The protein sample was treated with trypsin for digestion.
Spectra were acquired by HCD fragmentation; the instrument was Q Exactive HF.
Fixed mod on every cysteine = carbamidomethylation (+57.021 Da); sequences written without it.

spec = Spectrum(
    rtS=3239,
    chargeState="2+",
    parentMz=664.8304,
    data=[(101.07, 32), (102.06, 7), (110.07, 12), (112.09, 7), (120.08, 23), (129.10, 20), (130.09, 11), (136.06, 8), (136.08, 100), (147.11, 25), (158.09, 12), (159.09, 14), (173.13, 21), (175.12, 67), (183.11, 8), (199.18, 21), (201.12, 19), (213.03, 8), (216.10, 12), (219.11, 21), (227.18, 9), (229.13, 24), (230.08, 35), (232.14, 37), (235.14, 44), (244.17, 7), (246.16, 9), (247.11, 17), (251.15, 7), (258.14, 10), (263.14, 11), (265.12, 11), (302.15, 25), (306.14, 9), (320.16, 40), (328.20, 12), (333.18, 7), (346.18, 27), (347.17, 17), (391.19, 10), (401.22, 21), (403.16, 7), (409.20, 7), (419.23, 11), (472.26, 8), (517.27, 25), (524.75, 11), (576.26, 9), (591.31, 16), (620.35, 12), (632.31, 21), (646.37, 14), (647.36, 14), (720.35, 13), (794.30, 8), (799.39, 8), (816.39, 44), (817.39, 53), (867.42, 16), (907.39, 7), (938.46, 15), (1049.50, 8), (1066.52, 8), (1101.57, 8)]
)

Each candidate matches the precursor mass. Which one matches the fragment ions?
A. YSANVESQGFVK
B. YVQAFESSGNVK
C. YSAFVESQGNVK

B, sequence YVQAFESSGNVK. Matching the b and y ions to the spectrum gives 1 for A, 7 for B and 1 for C.

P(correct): 99%
Marked peaks:
y_1: 147.11
y_6: 591.31
y_7: 720.35
y_8: 867.42
y_9: 938.46
y_10: 1066.52
b_2: 263.14
y_1-H2O: 129.10
y_1-NH3: 130.09
y_10-NH3: 1049.50
y_10-H2O^2+: 524.75
a_2: 235.14
imm. Q: 101.07
imm. E: 102.06
imm. F: 120.08
imm. Y: 136.08